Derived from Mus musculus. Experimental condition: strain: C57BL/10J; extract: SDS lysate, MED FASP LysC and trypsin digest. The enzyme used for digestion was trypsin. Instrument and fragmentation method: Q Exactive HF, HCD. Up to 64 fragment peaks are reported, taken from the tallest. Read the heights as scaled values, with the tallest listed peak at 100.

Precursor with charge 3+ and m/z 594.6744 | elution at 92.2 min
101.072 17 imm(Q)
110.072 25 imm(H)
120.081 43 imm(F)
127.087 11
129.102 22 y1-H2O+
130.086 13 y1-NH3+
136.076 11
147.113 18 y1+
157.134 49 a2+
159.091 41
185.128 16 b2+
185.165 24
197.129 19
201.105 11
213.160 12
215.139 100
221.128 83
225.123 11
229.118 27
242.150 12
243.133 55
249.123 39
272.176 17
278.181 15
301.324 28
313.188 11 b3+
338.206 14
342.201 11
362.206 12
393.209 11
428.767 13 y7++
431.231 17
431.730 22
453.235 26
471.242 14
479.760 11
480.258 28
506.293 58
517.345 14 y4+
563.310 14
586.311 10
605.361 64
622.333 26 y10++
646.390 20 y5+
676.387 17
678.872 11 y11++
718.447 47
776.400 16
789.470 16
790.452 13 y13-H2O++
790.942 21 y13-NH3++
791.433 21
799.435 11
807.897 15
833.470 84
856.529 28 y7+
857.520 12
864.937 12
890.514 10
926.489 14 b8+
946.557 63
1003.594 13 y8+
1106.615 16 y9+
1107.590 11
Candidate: ALQLLHCFPLETRLK
Posterior probability: 99%
Molecular formula: C82H136N22O20S; Calculated mass: 1781.0022 Da; Intensity explained: 26%; Cleavages seen: 10 of 14; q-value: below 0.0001; Order not shown by the fragments: A1-L2, P9-L10, T12-L14